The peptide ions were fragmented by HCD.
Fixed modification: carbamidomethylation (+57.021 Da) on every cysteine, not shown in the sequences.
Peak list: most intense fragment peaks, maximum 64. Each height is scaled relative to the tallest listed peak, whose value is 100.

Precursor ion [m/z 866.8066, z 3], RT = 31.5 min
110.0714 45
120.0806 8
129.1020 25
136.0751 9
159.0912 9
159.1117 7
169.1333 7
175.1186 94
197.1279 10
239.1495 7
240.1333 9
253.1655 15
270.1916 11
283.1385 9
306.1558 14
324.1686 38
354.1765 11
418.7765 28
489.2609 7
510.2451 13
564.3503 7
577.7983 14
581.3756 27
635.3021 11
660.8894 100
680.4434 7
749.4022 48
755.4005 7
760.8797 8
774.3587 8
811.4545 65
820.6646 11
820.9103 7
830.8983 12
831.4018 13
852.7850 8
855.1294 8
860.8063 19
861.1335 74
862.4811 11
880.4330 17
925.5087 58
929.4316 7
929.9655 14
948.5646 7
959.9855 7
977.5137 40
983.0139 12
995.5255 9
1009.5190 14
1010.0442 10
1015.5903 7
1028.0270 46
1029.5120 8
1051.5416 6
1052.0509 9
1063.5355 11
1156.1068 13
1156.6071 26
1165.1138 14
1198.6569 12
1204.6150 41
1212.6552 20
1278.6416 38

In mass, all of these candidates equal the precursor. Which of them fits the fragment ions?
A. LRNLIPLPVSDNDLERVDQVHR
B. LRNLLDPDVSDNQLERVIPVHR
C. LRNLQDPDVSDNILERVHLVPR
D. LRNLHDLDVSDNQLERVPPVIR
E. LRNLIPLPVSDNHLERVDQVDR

D
Ion matches (b and y): 5 for A, 5 for B, 5 for C, 21 for D and 5 for E.

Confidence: high, 99%
What each peak is:
| m/z | ion |
|---|---|
| 110.0714 | Imm-H |
| 169.1333 | internal VP-CO |
| 175.1186 | y1 |
| 197.1279 | internal VP |
| 253.1655 | b2-NH3 |
| 270.1916 | b2 |
| 418.7765 | y7^2 |
| 489.2609 | b8^2 |
| 564.3503 | y5-NH3 |
| 581.3756 | y5 |
| 660.8894 | y11^2 |
| 680.4434 | y6 |
| 749.4022 | b6 |
| 760.8797 | b13^2 |
| 811.4545 | y14^2 |
| 860.8063 | p-H2O^3 |
| 861.1335 | p-NH3^3 |
| 862.4811 | b7 |
| 925.5087 | y16^2 |
| 948.5646 | y8-NH3 |
| 959.9855 | b16^2 |
| 977.5137 | b8 |
| 983.0139 | y17^2 |
| 1009.5190 | b17^2 |
| 1051.5416 | y18^2 |
| 1052.0509 | y18^2 iso1 |
| 1156.1068 | b20^2 |
| 1156.6071 | y20-NH3^2 |
| 1165.1138 | y20^2 |
| 1212.6552 | b21^2 |
| 1278.6416 | b11 |